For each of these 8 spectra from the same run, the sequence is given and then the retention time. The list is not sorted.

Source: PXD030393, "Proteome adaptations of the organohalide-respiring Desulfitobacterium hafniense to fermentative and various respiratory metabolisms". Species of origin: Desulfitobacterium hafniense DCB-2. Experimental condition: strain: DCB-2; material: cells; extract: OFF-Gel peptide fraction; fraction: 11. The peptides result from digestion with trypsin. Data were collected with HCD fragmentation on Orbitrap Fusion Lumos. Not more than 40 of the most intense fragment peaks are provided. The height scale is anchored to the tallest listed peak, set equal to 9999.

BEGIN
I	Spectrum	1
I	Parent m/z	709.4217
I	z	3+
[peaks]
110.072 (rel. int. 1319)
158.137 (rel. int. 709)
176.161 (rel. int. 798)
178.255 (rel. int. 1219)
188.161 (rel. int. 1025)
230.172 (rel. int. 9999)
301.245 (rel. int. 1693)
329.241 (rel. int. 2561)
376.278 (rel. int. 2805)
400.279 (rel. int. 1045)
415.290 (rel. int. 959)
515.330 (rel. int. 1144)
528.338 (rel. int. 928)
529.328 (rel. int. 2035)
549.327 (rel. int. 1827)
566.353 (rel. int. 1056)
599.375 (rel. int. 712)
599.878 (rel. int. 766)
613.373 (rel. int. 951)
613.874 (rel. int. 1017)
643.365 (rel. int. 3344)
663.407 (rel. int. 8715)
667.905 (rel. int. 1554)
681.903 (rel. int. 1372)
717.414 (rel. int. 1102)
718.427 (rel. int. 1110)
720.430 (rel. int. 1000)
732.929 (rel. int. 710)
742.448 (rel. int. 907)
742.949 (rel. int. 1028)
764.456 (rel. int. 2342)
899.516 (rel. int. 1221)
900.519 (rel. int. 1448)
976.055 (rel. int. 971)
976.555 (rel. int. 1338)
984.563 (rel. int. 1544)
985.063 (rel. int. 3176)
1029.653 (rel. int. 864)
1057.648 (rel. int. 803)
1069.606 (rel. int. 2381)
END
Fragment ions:
immonium H	110.072
tag ion	230.172
a(1)	301.245
b(1)	329.241
y(1)	376.278
b(2)	400.279
int(GK[TMT6plex])	415.290
b(3)	528.338
b(6)++	529.328
y(2)-NH3	549.327
y(2)	566.353
b(8)++	613.373
b(8)++ iso1	613.874
b(4)	643.365
y(3)	663.407
b(9)++	681.903
y(9)++	742.448
y(9)++ iso1	742.949
y(4)	764.456
y(12)++	899.516
a(6)	1029.653
b(6)	1057.648
y(7)	1069.606
Likeliest peptide: [TMT6plex]-VAQDGK[TMT6plex]PAHTPW[Trp->Kynurenin]K[TMT6plex]
Reliability: 0.90
Competing matches: -
Elution time: 64.0 minutes

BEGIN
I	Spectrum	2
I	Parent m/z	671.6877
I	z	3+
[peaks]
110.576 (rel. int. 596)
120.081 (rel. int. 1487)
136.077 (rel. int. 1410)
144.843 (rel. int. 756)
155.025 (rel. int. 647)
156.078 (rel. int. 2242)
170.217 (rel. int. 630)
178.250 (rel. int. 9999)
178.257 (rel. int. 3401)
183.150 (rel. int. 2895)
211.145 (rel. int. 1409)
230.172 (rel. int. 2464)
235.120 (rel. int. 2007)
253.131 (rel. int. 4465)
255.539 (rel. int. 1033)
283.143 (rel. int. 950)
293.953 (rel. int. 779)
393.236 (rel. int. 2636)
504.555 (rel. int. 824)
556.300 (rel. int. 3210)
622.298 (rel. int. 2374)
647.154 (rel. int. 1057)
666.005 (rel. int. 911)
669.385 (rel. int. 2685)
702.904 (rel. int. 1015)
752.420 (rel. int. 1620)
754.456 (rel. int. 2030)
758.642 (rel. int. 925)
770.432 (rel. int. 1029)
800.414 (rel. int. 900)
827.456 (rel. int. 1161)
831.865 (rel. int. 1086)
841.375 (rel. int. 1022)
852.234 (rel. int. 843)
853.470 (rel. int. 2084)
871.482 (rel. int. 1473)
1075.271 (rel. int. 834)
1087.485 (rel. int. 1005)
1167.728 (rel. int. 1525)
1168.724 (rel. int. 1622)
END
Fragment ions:
immonium F	120.081
immonium Y	136.077
y(1)	156.078
tag ion	230.172
y(2)-H2O	235.120
y(2)	253.131
int(PNA)	283.143
b(1)	393.236
b(2)	556.300
y(6)	622.298
parent-NH3+++	666.005
b(3)	669.385
b(4)-H2O	752.420
b(4)	770.432
b(5)-H2O	853.470
b(5)	871.482
Likeliest peptide: [TMT6plex]-YYITTPIFYPNASPH
Reliability: 0.99
Competing matches: -
Elution time: 107.7 minutes

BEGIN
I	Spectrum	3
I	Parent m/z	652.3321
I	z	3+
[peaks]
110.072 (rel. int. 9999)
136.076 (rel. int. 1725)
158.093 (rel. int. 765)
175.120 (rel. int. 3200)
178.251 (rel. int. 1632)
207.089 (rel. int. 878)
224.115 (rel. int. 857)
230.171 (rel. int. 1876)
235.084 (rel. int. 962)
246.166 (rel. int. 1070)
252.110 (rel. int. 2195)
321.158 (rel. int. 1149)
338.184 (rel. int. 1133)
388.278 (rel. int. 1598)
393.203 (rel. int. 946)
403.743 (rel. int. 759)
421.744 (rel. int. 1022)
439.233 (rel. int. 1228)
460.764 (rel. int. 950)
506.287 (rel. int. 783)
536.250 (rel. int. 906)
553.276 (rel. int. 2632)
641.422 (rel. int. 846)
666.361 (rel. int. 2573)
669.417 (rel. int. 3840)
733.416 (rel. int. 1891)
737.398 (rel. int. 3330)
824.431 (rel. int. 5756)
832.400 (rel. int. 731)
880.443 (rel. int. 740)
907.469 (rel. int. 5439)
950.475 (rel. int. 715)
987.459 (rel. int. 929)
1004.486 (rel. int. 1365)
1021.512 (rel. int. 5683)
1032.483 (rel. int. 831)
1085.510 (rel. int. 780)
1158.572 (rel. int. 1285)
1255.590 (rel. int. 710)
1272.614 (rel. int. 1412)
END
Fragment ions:
immonium H	110.072
immonium Y	136.076
y(1)-NH3	158.093
y(1)	175.120
int(NH-CO)	224.115
tag ion	230.171
int(NH)	252.110
y(2)-NH3	321.158
y(2)	338.184
b(1)	393.203
y(3)	439.233
b(2)	506.287
y(4)-NH3	536.250
y(4)	553.276
y(5)	666.361
b(4)	733.416
y(6)	737.398
y(7)	824.431
y(8)-CH4SO	907.469
y(9)-CH4SO	1021.512
y(9)	1085.510
y(10)-CH4SO	1158.572
y(11)-CH4SO	1272.614
Likeliest peptide: [TMT6plex]-M[Dioxidation]IINHNM[Oxidation]SAINTYR
Reliability: 0.90
Competing matches: -
Elution time: 69.3 minutes

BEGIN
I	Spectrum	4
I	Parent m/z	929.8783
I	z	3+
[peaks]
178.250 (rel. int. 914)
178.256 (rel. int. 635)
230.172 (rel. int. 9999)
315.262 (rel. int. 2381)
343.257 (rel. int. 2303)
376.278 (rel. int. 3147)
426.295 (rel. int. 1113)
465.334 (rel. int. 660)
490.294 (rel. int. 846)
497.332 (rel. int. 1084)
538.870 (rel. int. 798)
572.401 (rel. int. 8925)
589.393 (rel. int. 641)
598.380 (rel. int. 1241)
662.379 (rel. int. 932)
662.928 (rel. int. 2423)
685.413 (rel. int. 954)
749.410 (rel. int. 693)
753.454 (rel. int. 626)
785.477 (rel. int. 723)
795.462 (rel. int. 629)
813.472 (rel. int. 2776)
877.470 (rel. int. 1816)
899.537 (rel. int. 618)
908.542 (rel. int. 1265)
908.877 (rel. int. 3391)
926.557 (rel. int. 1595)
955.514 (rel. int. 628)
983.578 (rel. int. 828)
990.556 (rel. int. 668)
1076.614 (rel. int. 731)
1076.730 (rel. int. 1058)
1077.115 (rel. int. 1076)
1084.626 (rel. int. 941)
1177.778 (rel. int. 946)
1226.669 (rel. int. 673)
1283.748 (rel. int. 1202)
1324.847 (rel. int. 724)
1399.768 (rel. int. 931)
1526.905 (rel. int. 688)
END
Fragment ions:
tag ion	230.172
a(1)	315.262
b(1)	343.257
y(1)	376.278
b(2)-CH4SO	426.295
y(4)++	465.334
b(2)	490.294
b(3)-CH4SO	497.332
y(5)++	538.870
y(3)	572.401
y(6)++	589.393
b(4)-CH4SO	598.380
b(4)	662.379
y(7)++	662.928
b(5)-CH4SO	685.413
b(5)	749.410
int(FTFK[TMT6plex])	753.454
b(6)-CH4SO	813.472
b(6)	877.470
y(12)++	899.537
parent-CH4SO+++	908.542
parent-CH4SO+++ iso1	908.877
b(7)-CH4SO	926.557
b(8)-CH4SO	983.578
b(7)	990.556
y(5)	1076.730
b(9)-CH4SO	1084.626
y(6)	1177.778
y(7)	1324.847
b(12)-CH4SO	1399.768
y(9)	1526.905
Likeliest peptide: [TMT6plex]-LM[Oxidation]ATSQIGTLSDFTFK[TMT6plex]PVK[TMT6plex]
Reliability: 0.99
Competing matches: -
Elution time: 107.2 minutes

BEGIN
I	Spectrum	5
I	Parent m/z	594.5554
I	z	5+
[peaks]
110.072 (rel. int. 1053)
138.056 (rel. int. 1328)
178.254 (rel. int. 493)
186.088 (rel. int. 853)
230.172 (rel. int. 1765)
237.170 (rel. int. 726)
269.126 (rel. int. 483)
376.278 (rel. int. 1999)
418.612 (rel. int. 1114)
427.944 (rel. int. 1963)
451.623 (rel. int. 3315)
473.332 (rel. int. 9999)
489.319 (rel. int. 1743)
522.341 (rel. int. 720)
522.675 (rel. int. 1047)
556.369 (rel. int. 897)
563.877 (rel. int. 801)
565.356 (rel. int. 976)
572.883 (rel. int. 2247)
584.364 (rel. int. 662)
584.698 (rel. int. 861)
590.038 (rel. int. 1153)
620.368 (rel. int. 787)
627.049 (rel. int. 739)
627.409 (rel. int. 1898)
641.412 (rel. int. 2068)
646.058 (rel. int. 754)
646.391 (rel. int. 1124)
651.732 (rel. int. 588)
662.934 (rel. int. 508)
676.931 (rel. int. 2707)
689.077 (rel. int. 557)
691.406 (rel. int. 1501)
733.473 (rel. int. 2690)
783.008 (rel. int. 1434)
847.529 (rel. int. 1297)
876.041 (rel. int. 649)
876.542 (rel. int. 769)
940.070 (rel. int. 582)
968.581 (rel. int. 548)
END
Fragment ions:
immonium H	110.072
int(GQ)	186.088
tag ion	230.172
y(2)++	237.170
y(1)	376.278
b(7)+++	427.944
b(8)+++	451.623
y(2)	473.332
b(9)+++	489.319
b(10)+++	522.341
b(10)+++ iso1	522.675
y(3)-CH4SO	556.369
b(6)-H2O++	563.877
b(11)+++	565.356
b(6)++	572.883
b(12)+++	584.364
b(12)+++ iso1	584.698
y(3)	620.368
b(13)+++	627.049
y(4)-CH4SO	627.409
b(7)++	641.412
b(14)+++	646.058
b(14)+++ iso1	646.391
b(8)++	676.931
y(4)	691.406
b(9)++	733.473
b(10)++	783.008
b(11)++	847.529
b(12)++	876.041
b(12)++ iso1	876.542
b(13)++	940.070
b(14)++	968.581
Likeliest peptide: [TMT6plex]-LFVK[TMT6plex]PTHALVEGQGQTIAM[Oxidation]PK[TMT6plex]
Reliability: 0.98
Competing matches: -
Elution time: 86.8 minutes

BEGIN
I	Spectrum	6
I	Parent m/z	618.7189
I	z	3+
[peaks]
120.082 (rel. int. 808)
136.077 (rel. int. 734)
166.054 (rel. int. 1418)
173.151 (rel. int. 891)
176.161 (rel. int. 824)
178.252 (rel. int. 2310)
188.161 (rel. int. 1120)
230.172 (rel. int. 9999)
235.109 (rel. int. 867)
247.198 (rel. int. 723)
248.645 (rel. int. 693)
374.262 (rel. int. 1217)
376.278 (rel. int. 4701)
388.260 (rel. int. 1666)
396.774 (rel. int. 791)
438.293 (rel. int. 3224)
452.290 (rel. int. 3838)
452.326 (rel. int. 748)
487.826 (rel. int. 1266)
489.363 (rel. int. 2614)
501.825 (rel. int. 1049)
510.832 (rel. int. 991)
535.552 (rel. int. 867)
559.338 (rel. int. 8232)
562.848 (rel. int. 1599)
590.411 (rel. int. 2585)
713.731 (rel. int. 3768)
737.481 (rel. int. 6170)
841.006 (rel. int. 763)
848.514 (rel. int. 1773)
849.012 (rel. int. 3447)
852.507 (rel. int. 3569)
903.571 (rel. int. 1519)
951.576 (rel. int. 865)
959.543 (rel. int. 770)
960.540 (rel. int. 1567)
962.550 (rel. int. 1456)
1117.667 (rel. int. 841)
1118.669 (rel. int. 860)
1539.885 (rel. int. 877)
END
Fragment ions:
immonium F	120.082
tag ion	230.172
y(1)	376.278
b(3)++	388.260
b(4)++	452.290
y(2)	489.363
b(5)++	501.825
b(6)++	559.338
y(3)	590.411
y(4)	737.481
y(5)	852.507
b(4)	903.571
y(6)	951.576
b(6)	1117.667
b(6) iso1	1118.669
Likeliest peptide: [TMT6plex]-K[TMT6plex]TSQVDFTLK[TMT6plex]
Reliability: 0.99
Competing matches: -
Elution time: 79.5 minutes

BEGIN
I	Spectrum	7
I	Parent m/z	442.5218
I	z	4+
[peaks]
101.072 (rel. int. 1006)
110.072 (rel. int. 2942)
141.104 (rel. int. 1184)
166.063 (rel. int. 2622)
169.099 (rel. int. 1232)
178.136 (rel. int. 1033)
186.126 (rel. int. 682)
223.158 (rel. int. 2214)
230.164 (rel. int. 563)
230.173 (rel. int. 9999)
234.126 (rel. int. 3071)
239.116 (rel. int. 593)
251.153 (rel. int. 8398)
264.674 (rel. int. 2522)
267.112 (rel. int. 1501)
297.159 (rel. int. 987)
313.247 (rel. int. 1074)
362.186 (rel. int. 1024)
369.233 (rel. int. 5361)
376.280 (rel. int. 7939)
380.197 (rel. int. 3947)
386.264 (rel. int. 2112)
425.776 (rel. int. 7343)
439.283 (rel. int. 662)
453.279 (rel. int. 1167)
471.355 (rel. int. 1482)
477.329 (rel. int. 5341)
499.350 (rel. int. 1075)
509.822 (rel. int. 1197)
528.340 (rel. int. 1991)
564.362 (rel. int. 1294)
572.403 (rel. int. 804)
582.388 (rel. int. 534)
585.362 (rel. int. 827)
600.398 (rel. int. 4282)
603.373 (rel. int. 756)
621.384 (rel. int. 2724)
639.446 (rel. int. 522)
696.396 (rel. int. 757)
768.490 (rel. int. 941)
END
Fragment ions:
immonium Q	101.072
immonium H	110.072
int(PA-CO)	141.104
int(PA)	169.099
a(2)	223.158
y(2)-H2O++	230.164
tag ion	230.173
int(HE-CO)	239.116
b(2)	251.153
int(HE)	267.112
int(PAQ)	297.159
b(3)-H2O	362.186
y(1)	376.280
b(3)	380.197
b(5)++	425.776
int(LK[TMT6plex])	471.355
y(2)	477.329
b(7)++	509.822
y(3)	564.362
int(ELK[TMT6plex]-H2O)	582.388
int(ELK[TMT6plex])	600.398
y(4)-H2O	603.373
y(4)	621.384
int(LK[TMT6plex]PA)	639.446
Likeliest peptide: LHELK[TMT6plex]PAQGSTK[TMT6plex]
Reliability: 0.99
Competing matches: -
Elution time: 51.9 minutes

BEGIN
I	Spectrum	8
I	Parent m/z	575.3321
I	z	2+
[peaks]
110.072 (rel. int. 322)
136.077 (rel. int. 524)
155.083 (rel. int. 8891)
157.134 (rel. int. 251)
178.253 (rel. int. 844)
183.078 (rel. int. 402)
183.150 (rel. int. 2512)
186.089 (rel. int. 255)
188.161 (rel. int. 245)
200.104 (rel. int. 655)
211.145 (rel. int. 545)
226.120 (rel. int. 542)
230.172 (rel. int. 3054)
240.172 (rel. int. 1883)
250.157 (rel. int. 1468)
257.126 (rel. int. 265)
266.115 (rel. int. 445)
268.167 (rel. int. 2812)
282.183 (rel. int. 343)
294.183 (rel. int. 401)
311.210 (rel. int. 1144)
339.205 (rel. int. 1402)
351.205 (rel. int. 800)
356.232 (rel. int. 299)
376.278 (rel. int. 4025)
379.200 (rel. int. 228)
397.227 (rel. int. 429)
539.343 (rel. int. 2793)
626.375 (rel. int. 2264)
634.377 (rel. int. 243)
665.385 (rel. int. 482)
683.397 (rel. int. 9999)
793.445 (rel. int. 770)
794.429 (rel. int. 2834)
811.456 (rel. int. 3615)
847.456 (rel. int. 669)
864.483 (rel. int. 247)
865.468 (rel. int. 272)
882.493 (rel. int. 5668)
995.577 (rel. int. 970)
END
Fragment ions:
immonium Y	136.077
b(2)	155.083
int(PI-CO)	183.150
int(QG)	186.089
int(AQ)	200.104
int(PI)	211.145
tag ion	230.172
a(3)	240.172
b(3)-H2O	250.157
int(AQG)	257.126
b(3)	268.167
int(PIA)	282.183
a(4)	311.210
b(4)	339.205
y(1)	376.278
y(5)-H2O++	397.227
y(2)	539.343
y(3)	626.375
y(4)-H2O	665.385
y(4)	683.397
y(5)-H2O	793.445
y(5)-NH3	794.429
y(5)	811.456
y(6)-H2O	864.483
y(6)-NH3	865.468
y(6)	882.493
y(7)	995.577
Likeliest peptide: GPIAQGSYK[TMT6plex]
Reliability: 0.99
Competing matches: -
Elution time: 56.4 minutes